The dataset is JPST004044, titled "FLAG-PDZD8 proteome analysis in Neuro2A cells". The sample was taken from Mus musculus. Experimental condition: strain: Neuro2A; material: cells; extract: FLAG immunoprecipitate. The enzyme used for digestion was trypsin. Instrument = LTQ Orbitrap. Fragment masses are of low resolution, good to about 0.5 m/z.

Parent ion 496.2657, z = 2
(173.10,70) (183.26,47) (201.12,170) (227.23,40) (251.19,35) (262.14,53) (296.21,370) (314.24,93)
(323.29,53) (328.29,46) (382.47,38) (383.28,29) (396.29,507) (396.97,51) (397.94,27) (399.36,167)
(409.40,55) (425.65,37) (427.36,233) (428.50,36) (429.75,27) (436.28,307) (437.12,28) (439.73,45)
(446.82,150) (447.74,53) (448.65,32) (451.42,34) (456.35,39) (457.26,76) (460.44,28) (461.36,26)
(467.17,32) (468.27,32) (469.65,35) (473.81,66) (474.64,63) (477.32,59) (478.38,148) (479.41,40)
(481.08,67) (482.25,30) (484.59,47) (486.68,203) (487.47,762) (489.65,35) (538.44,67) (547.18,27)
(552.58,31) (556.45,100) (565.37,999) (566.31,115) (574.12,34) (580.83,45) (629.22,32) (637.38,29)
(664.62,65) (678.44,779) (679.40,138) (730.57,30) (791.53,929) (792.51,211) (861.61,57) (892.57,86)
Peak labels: {"y3 +C(pam)SR": 436.28, "y4 +E": 565.37, "y5 +L": 678.44, "y6 +L": 791.53, "y6++": 396.29, "y7 +T": 892.57, "y7++": 446.82, "b2 +VT": 201.12, "b3 +L": 314.24, "b4 +L": 427.36, "b5 +E": 556.45, "b6 +C(pam)": 730.57, "b2-H2O": 183.26, "b3-H2O": 296.21, "b4-H2O": 409.40, "b5-H2O": 538.44, "a4": 399.36, "p-H2O++": 487.47, "b4 isotope": 428.50, "y3 isotope": 437.12, "y4 isotope": 566.31, "y5 isotope": 679.40, "y6 isotope": 792.51}
Interpretation: VTLLEC(pam)SR, high
Modified residues: propionamide on C6; Formula: C41H74N12O14S; Calculated monoisotopic mass: 990.5168 Da; Mass error: +0.0 ppm; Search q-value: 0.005; Species: Mus musculus; Order not fixed by the main ion series: S7-R8